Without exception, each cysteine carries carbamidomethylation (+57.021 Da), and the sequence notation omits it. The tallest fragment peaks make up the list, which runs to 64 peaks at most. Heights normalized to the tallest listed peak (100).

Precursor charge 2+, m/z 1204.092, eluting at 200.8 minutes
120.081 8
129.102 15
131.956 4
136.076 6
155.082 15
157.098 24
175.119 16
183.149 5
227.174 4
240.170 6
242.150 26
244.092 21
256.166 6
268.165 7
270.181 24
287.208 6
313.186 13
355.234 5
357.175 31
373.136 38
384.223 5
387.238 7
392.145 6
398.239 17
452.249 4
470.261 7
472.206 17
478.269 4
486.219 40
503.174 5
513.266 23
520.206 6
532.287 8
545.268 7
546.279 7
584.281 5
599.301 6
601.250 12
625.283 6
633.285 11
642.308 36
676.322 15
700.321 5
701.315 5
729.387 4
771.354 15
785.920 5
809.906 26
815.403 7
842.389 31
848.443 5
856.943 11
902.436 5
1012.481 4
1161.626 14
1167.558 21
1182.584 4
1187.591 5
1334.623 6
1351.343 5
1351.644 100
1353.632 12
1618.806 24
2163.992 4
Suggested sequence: [Carbamyl]-LLQDEFPGIPSPLDAAVECHR
Certainty: 90%
Other candidates: none found
Mods: carbamylation on the N-terminus
Chemical formula: C105H163N29O34S
Monoisotopic mass: 2406.1638 Da
Matched intensity: 75%
Backbone bonds with an ion: 14 of 20
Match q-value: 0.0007
Species: Homo sapiens
Observed mass: 2406.169 Da
Order not fixed by the main ion series: P7-I9, P10-S11, P12-D14, C19-H20
Annotation: F immonium (120.081) | a1 (129.102) | internal PG (155.082) | b1 (157.098) | y1 (175.119) | internal LQ (242.150) | internal QD (244.092) | internal PGI (268.165) | b2 (270.181) | internal LQD (357.175) | internal QDE (373.136) | internal DEF (392.145) | b3 (398.239) | internal PGIPS (452.249) | y3 (472.206) | internal LQDE (486.219) | b4 (513.266) | internal QDEF (520.206) | y10^2 (584.281) | y4 (601.250) | b5-NH3 (625.283) | b5 (642.308) | y12^2 (676.322) | y5 (700.321) | y6 (771.354) | y15^2 (809.906) | y7 (842.389) | y10 (1167.558) | y12-NH3 (1334.623) | y12 (1351.644) | y15 (1618.806)

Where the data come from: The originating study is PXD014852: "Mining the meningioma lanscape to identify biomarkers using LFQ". The sample originates from Homo sapiens. The enzyme used for digestion was trypsin. Recorded with HCD fragmentation (instrument: Q Exactive).